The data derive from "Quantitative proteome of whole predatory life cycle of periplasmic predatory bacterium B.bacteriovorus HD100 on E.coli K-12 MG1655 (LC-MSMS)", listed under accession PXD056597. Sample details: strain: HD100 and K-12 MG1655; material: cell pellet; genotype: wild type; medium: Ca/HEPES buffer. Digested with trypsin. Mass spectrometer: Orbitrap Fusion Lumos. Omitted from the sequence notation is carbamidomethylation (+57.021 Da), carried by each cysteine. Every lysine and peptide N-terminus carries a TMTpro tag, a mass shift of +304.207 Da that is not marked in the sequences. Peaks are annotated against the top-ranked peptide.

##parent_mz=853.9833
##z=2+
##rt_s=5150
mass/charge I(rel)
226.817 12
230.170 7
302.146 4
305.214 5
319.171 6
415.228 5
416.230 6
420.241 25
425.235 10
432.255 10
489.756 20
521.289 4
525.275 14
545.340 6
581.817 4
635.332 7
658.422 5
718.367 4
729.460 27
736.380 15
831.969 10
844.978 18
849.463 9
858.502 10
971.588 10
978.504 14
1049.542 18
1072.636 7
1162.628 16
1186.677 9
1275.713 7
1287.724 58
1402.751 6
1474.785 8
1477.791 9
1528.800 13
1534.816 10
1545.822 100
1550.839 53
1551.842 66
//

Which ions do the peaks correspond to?
m/z 1287.724: y12
m/z 729.460: y7
m/z 420.241: b1
m/z 844.978: precursor-H2O++
m/z 1049.542: b7
m/z 1162.628: b8
m/z 736.380: b4
m/z 978.504: b6
m/z 858.502: y8
m/z 971.588: y9
m/z 432.255: y4
m/z 849.463: b5
m/z 1186.677: y11
m/z 635.332: b3
m/z 1072.636: y10
m/z 1275.713: b9
m/z 319.171: y3
m/z 545.340: y5
m/z 658.422: y6
m/z 305.214: intact tag
m/z 415.228: y4-NH3
m/z 302.146: y3-NH3
m/z 718.367: b4-H2O
m/z 521.289: b2

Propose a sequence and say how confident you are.
DTNTIEALILGSR (prob. 99%)

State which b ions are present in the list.
b1, b2, b3, b4, b5, b6, b7, b8 and b9.

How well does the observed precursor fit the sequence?
The theoretical m/z is 853.9840, which gives an error of -0.9 ppm.

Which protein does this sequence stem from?
Universal stress protein (Bd3193, Q6MIG5), residues 104 to 116.